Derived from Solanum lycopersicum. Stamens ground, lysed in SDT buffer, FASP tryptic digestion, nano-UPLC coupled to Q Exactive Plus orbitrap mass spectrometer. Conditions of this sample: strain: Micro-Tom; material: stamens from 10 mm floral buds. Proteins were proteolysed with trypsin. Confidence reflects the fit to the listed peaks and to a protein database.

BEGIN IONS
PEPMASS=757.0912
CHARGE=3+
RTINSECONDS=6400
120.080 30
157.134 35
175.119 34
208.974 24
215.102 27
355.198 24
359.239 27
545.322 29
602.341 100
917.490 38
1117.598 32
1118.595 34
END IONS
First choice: AISTVGVLPVSQSLDSIGWLAR (90%)
Modified residues: none
Chemical formula: C102H169N27O31
Monoisotopic mass: 2268.2478 Da
Error: +1.8 ppm
Matched intensity: 81%
Cleavages seen: 6 of 21
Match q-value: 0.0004
Protein match: Amidase domain-containing protein (LOC101244043, A0A3Q7JAD5)
Position in protein: 195-216
Species: Solanum lycopersicum
Order taken from the database: A1-Q12, S13-L14, D15-I17, L20-A21
Identified fragments: {"175.119": "y1 +R", "359.239": "y3 +LA", "545.322": "y4 +W", "602.341": "y5 +G", "917.490": "y8 +DSI", "1117.598": "y10 +SL", "355.198": "b4-H2O", "157.134": "a2", "1118.595": "y10 isotope"}